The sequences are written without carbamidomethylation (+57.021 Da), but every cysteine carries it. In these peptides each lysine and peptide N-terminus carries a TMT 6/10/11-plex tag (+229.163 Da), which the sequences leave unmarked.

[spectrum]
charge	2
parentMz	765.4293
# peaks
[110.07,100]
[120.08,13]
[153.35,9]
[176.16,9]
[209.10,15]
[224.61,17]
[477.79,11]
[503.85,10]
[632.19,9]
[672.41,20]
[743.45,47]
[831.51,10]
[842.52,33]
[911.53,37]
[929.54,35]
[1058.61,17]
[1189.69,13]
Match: SLLEAVSFLHAN
Est. probability: 85%
Mass error: -0.8 ppm | Bonds covered: 5 of 11 | Protein's organism: Homo sapiens | Order not fixed by the main ion series: S1-E4, F8-L9, H10-N12
Annotation: immonium H 110.07, b5 743.45, b7-H2O 911.53, b7 929.54, b6 842.52, b4 672.41, b8-H2O 1058.61, int(HA) 209.10, b9 1189.69, immonium F 120.08

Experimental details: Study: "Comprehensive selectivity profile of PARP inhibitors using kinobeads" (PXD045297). The sample originates from Homo sapiens. The digesting enzyme was trypsin.